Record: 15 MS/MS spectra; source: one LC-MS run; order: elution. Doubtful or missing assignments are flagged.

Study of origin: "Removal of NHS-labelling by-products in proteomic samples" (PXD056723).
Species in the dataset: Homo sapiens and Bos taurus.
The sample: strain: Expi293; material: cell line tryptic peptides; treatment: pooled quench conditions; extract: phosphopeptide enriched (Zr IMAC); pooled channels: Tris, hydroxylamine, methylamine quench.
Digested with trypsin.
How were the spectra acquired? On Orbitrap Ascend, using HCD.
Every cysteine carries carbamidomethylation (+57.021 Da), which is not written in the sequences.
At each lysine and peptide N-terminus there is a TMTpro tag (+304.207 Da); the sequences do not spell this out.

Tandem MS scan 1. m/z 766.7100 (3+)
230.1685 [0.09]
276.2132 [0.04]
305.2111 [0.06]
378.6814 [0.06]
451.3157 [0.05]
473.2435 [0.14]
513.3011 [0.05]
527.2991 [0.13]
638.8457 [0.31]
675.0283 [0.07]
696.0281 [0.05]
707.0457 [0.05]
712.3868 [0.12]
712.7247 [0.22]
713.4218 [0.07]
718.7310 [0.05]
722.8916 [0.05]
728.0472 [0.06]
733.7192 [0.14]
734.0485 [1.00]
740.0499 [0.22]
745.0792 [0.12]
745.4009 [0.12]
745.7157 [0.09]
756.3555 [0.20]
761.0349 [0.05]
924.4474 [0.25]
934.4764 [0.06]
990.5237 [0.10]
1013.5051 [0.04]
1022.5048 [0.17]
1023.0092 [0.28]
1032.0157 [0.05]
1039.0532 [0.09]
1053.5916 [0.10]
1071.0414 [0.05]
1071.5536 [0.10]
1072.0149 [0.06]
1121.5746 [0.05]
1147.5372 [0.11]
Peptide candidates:
1. RTPAPPEPGS[Phospho]PAPGEGPSGR [fairly confident, 90%]
Mods: phosphorylation on S10
Intensity explained: 50%
Observed mass: 2297.108 Da
Residues whose order the peaks leave open: R1-E7, P8-S10, P11-A12, P13-E15, G16-R20
Peak labels:
ion	m/z
cleaved tag	305.2111
y8²⁺	378.6814
y5	473.2435
b7²⁺	527.2991
b10-H3PO4²⁺	638.8457
b4-NH3	713.4218
b12-H3PO4²⁺	722.8916
precursor-H3PO4³⁺	734.0485
y8	756.3555
precursor-NH3³⁺	761.0349
y10	924.4474
b19-H3PO4²⁺	1013.5051
b7	1053.5916
y13-H3PO4	1147.5372

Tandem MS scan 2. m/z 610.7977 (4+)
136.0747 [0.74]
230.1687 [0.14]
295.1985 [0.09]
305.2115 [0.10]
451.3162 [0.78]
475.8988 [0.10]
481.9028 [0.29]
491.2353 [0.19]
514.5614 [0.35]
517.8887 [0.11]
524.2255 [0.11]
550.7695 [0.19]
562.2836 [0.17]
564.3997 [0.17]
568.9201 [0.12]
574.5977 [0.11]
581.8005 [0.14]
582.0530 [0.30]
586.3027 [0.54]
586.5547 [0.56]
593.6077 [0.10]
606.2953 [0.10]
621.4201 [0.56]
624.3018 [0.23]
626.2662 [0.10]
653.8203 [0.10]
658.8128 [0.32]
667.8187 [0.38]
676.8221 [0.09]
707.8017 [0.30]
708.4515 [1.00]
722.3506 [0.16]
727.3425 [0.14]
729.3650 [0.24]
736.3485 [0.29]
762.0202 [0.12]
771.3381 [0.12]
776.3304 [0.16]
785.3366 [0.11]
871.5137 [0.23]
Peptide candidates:
1. HSGSDRSS[Phospho]FSHYSGLK [doubtful, 35%]
2. HS[Phospho]GSDRSSFSHYSGLK [doubtful, 25%]
3. HSGS[Phospho]DRSSFSHYSGLK [doubtful, 20%]
4. HSGSDRS[Phospho]SFSHYSGLK [doubtful, 15%]
The site of the modification is ambiguous.
Observed mass: 2439.162 Da
Peak labels, assuming the first:
ion	m/z
Y immonium	136.0747
cleaved tag	305.2115
y1	451.3162
b8-H3PO4²⁺	550.7695
y2	564.3997
precursor-H3PO4⁴⁺	586.3027
precursor-H3PO4⁴⁺ M+1	586.5547
precursor-H2O⁴⁺	606.2953
y3	621.4201
b9-H3PO4²⁺	624.3018
b14³⁺	626.2662
b10-H3PO4²⁺	667.8187
b10-H2O²⁺	707.8017
y4	708.4515
b11-H3PO4²⁺	736.3485
b11-H2O²⁺	776.3304
b11²⁺	785.3366
y5	871.5137

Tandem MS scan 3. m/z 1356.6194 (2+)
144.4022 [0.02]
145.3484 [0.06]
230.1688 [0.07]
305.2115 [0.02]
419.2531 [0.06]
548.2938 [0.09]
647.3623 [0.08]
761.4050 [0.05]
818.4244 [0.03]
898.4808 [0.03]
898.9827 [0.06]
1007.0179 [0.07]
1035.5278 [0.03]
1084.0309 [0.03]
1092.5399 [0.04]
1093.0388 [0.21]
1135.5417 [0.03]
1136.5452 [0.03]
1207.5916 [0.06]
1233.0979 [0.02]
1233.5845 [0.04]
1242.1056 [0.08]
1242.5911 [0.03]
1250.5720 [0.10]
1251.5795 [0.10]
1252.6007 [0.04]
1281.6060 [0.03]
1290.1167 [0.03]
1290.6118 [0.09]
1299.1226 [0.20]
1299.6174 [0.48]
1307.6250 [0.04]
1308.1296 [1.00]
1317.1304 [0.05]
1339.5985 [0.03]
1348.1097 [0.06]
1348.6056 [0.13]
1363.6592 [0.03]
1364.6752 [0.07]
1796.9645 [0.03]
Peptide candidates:
1. NEVNGTSEDIKSEGDTQS[Phospho]N [leaning, 65%]
2. NEVNGTSEDIKSEGDT[Phospho]QSN [doubtful, 30%]
3. NEVNGTSEDIKS[Phospho]EGDTQSN [doubtful, 5%]
The site of the modification is ambiguous.
Observed mass: 2711.224 Da
Peak labels, assuming the first:
ion	m/z
cleaved tag	305.2115
b1	419.2531
b2	548.2938
b3	647.3623
b4	761.4050
b5	818.4244
b11²⁺	898.4808
b11²⁺ M+1	898.9827
b15-NH3²⁺	1084.0309
b15²⁺	1092.5399
b8	1135.5417
b8 M+1	1136.5452
b9	1250.5720
b9 M+1	1251.5795
precursor-H3PO4²⁺	1307.6250
precursor-NH3²⁺	1348.1097
precursor-NH3²⁺ M+1	1348.6056
b10	1363.6592
y10-H3PO4	1364.6752

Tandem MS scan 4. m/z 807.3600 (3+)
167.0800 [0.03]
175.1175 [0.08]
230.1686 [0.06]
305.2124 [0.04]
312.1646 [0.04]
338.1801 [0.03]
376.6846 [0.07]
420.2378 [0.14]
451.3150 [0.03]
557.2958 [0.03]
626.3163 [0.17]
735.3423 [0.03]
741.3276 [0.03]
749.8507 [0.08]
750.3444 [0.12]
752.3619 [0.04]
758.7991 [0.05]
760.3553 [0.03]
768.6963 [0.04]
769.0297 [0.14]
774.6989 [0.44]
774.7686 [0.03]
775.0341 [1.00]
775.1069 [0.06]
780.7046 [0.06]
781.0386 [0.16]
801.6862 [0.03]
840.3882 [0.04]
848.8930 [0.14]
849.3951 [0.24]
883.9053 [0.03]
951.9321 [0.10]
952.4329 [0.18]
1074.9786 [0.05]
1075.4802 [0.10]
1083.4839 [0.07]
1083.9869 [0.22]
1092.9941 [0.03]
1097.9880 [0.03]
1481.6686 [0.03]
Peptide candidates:
1. DHS[Phospho]PTPSVFNSDEERYR [confident, 99%]
Mods: phosphorylation on S3
Intensity explained: 67%
Observed mass: 2419.058 Da
Residues whose order the peaks leave open: P4-T5, P6-D12, E14-R15
Peak labels:
ion	m/z
y1	175.1175
cleaved tag	305.2124
y4²⁺	312.1646
y2	338.1801
y5²⁺	376.6846
b1	420.2378
b2	557.2958
b3-H3PO4	626.3163
y5-NH3	735.3423
y12-NH3²⁺	741.3276
y12²⁺	749.8507
y5	752.3619
precursor-H3PO4³⁺	774.6989
precursor-H3PO4³⁺ M+1	775.0341
precursor-NH3³⁺	801.6862
y14²⁺	848.8930
y14²⁺ M+1	849.3951
y16-H3PO4²⁺	951.9321
y16-H3PO4²⁺ M+1	952.4329

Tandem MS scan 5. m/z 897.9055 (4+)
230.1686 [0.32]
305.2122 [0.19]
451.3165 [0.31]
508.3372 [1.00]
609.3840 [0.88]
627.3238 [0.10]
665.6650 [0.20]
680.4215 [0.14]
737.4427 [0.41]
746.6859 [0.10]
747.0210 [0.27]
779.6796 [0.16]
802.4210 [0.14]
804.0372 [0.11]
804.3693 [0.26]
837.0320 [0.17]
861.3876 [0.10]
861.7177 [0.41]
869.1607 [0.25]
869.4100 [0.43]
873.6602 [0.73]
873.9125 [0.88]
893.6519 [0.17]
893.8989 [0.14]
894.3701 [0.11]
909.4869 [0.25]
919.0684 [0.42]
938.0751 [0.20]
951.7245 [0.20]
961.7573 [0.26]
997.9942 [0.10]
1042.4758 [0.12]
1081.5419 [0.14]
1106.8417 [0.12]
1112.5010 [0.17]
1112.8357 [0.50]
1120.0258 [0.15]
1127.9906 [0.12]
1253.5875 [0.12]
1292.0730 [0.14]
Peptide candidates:
1. S[Phospho]ALEDKERDEDDEDGDGDGDGATGK [fairly confident, 90%]
Mods: phosphorylation on S1
Intensity explained: 35%
Observed mass: 3587.593 Da
Residues whose order the peaks leave open: S1-D14, G15-D16, G17-D18, G19-D20
Peak labels:
ion	m/z
cleaved tag	305.2122
y1	451.3165
y2	508.3372
y3	609.3840
y4	680.4215
y5	737.4427
b5-H3PO4	802.4210
precursor-NH3⁴⁺	893.6519
precursor-NH3⁴⁺ M+1	893.8989
y7	909.4869
y9	1081.5419
y11	1253.5875

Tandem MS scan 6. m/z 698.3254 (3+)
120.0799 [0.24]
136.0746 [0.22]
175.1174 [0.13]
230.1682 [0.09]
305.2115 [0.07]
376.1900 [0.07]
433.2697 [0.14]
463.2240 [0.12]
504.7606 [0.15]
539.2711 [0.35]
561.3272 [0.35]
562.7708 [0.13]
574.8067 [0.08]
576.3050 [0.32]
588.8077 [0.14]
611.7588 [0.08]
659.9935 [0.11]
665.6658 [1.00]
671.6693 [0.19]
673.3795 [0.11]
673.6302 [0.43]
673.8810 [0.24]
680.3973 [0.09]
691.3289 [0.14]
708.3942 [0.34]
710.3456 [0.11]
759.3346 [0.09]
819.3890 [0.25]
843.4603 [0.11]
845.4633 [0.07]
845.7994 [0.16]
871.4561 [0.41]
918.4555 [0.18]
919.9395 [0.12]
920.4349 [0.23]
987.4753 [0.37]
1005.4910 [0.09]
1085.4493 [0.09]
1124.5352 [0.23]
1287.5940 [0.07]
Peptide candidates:
1. QQFYHS[Phospho]VQDLSGGSR [confident, 99%]
Mods: phosphorylation on S6
Intensity explained: 76%
Observed mass: 2091.954 Da
Residues whose order the peaks leave open: G12-S14
Peak labels:
ion	m/z
F immonium	120.0799
Y immonium	136.0746
y1	175.1174
cleaved tag	305.2115
y4	376.1900
b1	433.2697
y5	463.2240
b5²⁺	504.7606
b6-H3PO4²⁺	539.2711
b2	561.3272
y11-H3PO4²⁺	562.7708
y6	576.3050
b7-H3PO4²⁺	588.8077
y11²⁺	611.7588
precursor-H3PO4³⁺	665.6658
a3	680.3973
y7	691.3289
b3	708.3942
b9-H3PO4²⁺	710.3456
b9²⁺	759.3346
y8	819.3890
a4	843.4603
b4	871.4561
y9	918.4555
y10-H3PO4	987.4753
y10	1085.4493
y11-H3PO4	1124.5352
y12-H3PO4	1287.5940

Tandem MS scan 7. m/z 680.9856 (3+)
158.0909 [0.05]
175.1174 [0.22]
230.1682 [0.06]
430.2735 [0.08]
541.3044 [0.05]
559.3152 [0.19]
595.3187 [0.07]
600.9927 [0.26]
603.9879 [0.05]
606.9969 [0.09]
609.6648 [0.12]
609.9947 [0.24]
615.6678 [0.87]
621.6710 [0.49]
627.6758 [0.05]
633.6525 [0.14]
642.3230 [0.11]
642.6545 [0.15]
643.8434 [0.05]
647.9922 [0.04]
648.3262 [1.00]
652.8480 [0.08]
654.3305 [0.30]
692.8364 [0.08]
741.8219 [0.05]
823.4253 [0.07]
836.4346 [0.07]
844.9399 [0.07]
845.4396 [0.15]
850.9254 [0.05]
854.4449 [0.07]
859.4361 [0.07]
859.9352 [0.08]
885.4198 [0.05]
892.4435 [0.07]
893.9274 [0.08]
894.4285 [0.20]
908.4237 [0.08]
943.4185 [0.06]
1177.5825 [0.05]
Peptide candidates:
1. RS[Phospho]RPTS[Phospho]FADELAAR [tentative, 60%]
2. RS[Phospho]RPT[Phospho]SFADELAAR [doubtful, 15%]
3. RSRPT[Phospho]S[Phospho]FADELAAR [doubtful, 15%]
The site of the modification is ambiguous.
Observed mass: 2039.935 Da
Peak labels, assuming the first:
ion	m/z
y1-NH3	158.0909
y1	175.1174
y4	430.2735
y5-H2O	541.3044
y5	559.3152
precursor-H3PO4³⁺	648.3262
b9-H3PO4²⁺	692.8364
b9²⁺	741.8219
y8	892.4435

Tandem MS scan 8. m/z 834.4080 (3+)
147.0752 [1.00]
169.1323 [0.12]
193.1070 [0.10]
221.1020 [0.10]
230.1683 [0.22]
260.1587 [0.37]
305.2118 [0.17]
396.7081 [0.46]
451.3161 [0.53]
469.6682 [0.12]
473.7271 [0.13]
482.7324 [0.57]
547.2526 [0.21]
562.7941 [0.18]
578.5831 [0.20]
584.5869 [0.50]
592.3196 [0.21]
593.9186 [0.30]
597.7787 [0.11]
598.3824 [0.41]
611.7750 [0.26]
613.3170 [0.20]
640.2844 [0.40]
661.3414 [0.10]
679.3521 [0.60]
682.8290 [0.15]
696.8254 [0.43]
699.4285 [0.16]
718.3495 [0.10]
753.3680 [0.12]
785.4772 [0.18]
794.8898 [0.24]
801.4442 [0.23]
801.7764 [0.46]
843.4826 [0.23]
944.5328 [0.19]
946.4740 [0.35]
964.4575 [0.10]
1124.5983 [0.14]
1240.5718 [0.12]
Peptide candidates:
1. SAESPTS[Phospho]PVTSETGSTFK [leaning, 80%]
2. SAESPT[Phospho]SPVTSETGSTFK [doubtful, 15%]
The site of the modification is ambiguous.
Observed mass: 2500.202 Da
Peak labels, assuming the first:
ion	m/z
cleaved tag	305.2118
y1	451.3161
b3	592.3196
y2	598.3824
b4-H2O	661.3414
b4	679.3521
y3	699.4285
y5	843.4826
y6	944.5328
b7-H3PO4	946.4740
b9	1240.5718

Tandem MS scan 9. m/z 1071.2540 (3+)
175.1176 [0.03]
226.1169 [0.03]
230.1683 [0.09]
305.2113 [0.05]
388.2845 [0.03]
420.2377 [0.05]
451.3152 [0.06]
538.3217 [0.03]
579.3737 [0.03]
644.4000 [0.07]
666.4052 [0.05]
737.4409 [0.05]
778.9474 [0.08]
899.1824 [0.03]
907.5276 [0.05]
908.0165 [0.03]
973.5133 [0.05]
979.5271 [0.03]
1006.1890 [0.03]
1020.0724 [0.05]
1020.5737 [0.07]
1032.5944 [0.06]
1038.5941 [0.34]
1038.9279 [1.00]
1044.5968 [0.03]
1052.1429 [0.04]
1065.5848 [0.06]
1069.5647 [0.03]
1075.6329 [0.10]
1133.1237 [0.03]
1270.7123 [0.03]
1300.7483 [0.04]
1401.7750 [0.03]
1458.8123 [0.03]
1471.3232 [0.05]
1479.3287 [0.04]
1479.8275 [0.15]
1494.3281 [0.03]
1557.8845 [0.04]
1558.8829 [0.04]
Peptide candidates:
1. DKRPLS[Phospho]GPDVGTPQPAGLASGAK [confident, 99%]
Mods: phosphorylation on S6
Intensity explained: 72%
Observed mass: 3210.740 Da
Residues whose order the peaks leave open: K2-D9, G11-T12, P13-Q14, P15-L18, G21-A22
Peak labels:
ion	m/z
internal-PAG	226.1169
cleaved tag	305.2113
b1	420.2377
y1	451.3152
y9²⁺	538.3217
y3	579.3737
b6-H3PO4²⁺	644.4000
y4	666.4052
y5	737.4409
b9-H3PO4²⁺	778.9474
b14-H3PO4²⁺	1020.0724
b14-H3PO4²⁺ M+1	1020.5737
precursor-H3PO4³⁺	1038.5941
precursor-H3PO4³⁺ M+1	1038.9279
precursor-NH3³⁺	1065.5848
y9	1075.6329
y11	1300.7483
y13	1458.8123
y14	1557.8845
y14 M+1	1558.8829

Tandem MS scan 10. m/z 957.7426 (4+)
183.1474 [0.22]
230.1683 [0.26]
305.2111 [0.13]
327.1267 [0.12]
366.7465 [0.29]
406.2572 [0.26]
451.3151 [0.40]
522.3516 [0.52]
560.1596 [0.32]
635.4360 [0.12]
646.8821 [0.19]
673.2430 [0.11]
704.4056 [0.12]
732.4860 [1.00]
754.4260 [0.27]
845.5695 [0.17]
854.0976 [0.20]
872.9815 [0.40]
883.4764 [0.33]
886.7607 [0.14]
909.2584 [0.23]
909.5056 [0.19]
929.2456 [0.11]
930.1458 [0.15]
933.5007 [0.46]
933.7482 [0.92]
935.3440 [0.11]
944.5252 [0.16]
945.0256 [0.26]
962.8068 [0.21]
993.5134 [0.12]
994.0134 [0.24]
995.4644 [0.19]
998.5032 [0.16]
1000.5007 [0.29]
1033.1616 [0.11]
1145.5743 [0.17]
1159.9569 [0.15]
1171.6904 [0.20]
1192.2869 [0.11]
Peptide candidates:
1. TPEKLDNTPAS[Phospho]PPRS[Phospho]PAEPNDIPIAK [fairly confident, 90%]
Mods: phosphorylation on S11 and phosphorylation on S15
Intensity explained: 48%
Observed mass: 3826.941 Da
Residues whose order the peaks leave open: P2-D6, N7-T8, P9-S11, P12-E18, P19-D21
Peak labels:
ion	m/z
cleaved tag	305.2111
internal-PND	327.1267
y4²⁺	366.7465
b1	406.2572
y1	451.3151
y2	522.3516
y3	635.4360
b6²⁺	646.8821
y4	732.4860
b8²⁺	754.4260
y5	845.5695
b11-H3PO4²⁺	872.9815
y15-H3PO4²⁺	944.5252
y15-H3PO4²⁺ M+1	945.0256
y15²⁺	993.5134
y15²⁺ M+1	994.0134
y8	1171.6904

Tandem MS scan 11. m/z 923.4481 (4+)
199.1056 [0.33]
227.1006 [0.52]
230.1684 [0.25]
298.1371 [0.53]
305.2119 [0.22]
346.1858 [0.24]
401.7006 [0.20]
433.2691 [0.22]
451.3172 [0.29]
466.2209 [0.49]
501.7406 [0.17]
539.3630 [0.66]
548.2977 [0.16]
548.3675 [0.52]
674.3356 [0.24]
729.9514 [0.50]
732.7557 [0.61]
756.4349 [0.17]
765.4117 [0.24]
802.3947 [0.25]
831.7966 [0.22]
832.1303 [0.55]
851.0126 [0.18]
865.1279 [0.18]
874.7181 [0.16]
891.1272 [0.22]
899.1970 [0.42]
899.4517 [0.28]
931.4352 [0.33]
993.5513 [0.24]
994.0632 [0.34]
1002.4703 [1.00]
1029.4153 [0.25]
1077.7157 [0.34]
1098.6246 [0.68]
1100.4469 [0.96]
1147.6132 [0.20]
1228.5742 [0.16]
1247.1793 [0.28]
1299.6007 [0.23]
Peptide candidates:
1. QDGS[Phospho]QEAPEAPLSS[Phospho]ELEPFHPKPK [tentative, 50%]
2. QDGS[Phospho]QEAPEAPLS[Phospho]SELEPFHPKPK [tentative, 45%]
The site of the modification is ambiguous.
Observed mass: 3689.763 Da
Peak labels, assuming the first:
ion	m/z
internal-PE-CO	199.1056
internal-PE	227.1006
internal-EAP	298.1371
cleaved tag	305.2119
b1	433.2691
y1	451.3172
y4²⁺	539.3630
b2	548.2977
y2	548.3675
b4-H3PO4	674.3356
y7²⁺	729.9514
y14³⁺	765.4117
b5-H3PO4	802.3947
y9²⁺	851.0126
b6-H3PO4	931.4352
y12-H3PO4²⁺	993.5513
b7-H3PO4	1002.4703
b6	1029.4153
y4	1077.7157
y14-H3PO4²⁺	1098.6246
b7	1100.4469
y14²⁺	1147.6132
b9-H3PO4	1228.5742
b10-H3PO4	1299.6007

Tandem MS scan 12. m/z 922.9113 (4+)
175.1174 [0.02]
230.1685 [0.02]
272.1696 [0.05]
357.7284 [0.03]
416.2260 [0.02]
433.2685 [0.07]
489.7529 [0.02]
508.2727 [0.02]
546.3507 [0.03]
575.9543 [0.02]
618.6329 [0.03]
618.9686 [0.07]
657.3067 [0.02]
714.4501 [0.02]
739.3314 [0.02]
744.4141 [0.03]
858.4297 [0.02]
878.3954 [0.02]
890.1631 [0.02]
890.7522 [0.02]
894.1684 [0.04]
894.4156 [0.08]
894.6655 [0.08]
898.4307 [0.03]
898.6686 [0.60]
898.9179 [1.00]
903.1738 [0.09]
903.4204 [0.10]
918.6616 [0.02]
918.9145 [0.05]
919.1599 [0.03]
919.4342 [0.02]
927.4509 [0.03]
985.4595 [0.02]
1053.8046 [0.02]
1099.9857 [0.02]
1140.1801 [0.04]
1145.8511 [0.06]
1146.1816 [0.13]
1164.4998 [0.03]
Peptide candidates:
1. QLS[Phospho]ESESSLEMDDERYFNEMSAQGLRPR [tentative, 40%]
2. QLSES[Phospho]ESSLEMDDERYFNEMSAQGLRPR [doubtful, 20%]
3. QLSESES[Phospho]SLEMDDERYFNEMSAQGLRPR [doubtful, 15%]
4. QLSESESS[Phospho]LEMDDERYFNEMSAQGLRPR [doubtful, 10%]
The site of the modification is ambiguous.
Observed mass: 3687.616 Da
Peak labels, assuming the first:
ion	m/z
y1	175.1174
y2	272.1696
b1	433.2685
y9²⁺	508.2727
b2	546.3507
y15³⁺	618.6329
b4-H3PO4	744.4141
precursor-NH3⁴⁺	918.6616
precursor-NH3⁴⁺ M+1	918.9145
precursor-NH3⁴⁺ M+2	919.1599
y15²⁺	927.4509

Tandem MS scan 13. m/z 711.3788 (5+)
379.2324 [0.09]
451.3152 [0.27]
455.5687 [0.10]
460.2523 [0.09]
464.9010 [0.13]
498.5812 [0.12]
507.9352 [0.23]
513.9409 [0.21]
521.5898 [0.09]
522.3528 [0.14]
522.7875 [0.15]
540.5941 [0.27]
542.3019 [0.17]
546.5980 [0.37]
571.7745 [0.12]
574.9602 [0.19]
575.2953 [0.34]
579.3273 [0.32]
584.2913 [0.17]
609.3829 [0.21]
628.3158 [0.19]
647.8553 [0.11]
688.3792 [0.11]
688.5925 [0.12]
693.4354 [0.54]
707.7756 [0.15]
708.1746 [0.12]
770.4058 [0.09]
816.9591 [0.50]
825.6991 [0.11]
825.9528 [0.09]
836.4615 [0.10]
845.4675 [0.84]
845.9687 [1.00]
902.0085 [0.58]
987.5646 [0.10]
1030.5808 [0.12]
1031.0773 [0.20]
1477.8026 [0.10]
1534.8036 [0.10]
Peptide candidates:
1. RQVS[Phospho]ASELHTSGILGPETLRDLAQGTK [fairly confident, 85%]
Mods: phosphorylation on S4
Intensity explained: 64%
Observed mass: 3551.858 Da
Residues whose order the peaks leave open: R1-E7, S11-G12, P16-Q24, G25-T26
Peak labels:
ion	m/z
b4-H3PO4²⁺	379.2324
y1	451.3152
b9³⁺	464.9010
b10³⁺	498.5812
b7-H3PO4²⁺	522.7875
b12³⁺	546.5980
b7²⁺	571.7745
b8-H3PO4²⁺	579.3273
b13³⁺	584.2913
y3	609.3829
b8²⁺	628.3158
b9-H3PO4²⁺	647.8553
precursor-H2O⁵⁺	707.7756
b12-H3PO4²⁺	770.4058
y12²⁺	816.9591
y13-H2O²⁺	836.4615
y13²⁺	845.4675
y13²⁺ M+1	845.9687
y14²⁺	902.0085
y17²⁺	1030.5808
y17²⁺ M+1	1031.0773

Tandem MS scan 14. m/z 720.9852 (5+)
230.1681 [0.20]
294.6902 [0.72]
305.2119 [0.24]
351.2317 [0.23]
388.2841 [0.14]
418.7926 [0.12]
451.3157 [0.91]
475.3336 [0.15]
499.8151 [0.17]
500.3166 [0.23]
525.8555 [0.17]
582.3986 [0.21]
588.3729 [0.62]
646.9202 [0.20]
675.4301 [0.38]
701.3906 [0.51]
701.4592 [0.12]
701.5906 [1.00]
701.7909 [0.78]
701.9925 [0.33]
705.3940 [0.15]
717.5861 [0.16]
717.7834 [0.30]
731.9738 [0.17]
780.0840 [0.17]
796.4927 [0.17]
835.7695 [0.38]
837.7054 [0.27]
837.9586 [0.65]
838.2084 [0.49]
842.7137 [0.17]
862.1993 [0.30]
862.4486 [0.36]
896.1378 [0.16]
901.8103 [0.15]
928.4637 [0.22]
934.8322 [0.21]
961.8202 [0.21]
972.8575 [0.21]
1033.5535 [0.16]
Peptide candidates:
1. VKLTLEGLEEDDDDRVS[Phospho]PTVLHK [fairly confident, 95%]
Mods: phosphorylation on S17
Intensity explained: 63%
Observed mass: 3599.890 Da
Residues whose order the peaks leave open: V1-K2, E10-D13, D14-S17, P18-V20
Peak labels:
ion	m/z
y2²⁺	294.6902
cleaved tag	305.2119
y3²⁺	351.2317
b2²⁺	418.7926
y1	451.3157
b3²⁺	475.3336
y6²⁺	499.8151
b4²⁺	525.8555
b5²⁺	582.3986
y2	588.3729
b6²⁺	646.9202
b7²⁺	675.4301
precursor-H3PO4⁵⁺	701.3906
y3	701.4592
precursor-H3PO4⁵⁺ M+1	701.5906
precursor-H3PO4⁵⁺ M+2	701.7909
precursor-H3PO4⁵⁺ M+3	701.9925
precursor-NH3⁵⁺	717.5861
precursor-NH3⁵⁺ M+1	717.7834
b8²⁺	731.9738
b9²⁺	796.4927
b13²⁺	1033.5535

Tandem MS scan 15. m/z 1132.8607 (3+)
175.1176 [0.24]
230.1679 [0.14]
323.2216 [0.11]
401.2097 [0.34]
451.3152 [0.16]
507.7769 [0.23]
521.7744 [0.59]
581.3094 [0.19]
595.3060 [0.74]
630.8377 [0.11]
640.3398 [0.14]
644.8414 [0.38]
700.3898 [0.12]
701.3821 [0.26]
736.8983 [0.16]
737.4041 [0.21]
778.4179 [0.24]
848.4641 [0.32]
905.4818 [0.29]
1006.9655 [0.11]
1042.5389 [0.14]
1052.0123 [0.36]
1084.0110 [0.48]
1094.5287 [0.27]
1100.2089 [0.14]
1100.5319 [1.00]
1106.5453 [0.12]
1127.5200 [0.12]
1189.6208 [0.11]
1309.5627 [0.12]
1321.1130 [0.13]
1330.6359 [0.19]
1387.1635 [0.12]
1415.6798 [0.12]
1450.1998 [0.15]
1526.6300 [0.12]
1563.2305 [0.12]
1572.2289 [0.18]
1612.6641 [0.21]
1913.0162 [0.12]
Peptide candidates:
1. DSLLDGHFVLATLSDTDSHSQDLGS[Phospho]PER [fairly confident, 85%]
Mods: phosphorylation on S25
Intensity explained: 50%
Observed mass: 3395.560 Da
Residues whose order the peaks leave open: D1-D5, T12-S25, P26-E27
Peak labels:
ion	m/z
y1	175.1176
y3	401.2097
b7²⁺	521.7744
b8²⁺	595.3060
y6-H3PO4	640.3398
b9²⁺	644.8414
b10²⁺	701.3821
b11²⁺	736.8983
b11²⁺ M+1	737.4041
b12-H2O²⁺	778.4179
b5	848.4641
b6	905.4818
b7	1042.5389
precursor-H3PO4³⁺	1100.2089
y12-H3PO4	1309.5627
b22-H2O²⁺	1321.1130
y15-H3PO4	1612.6641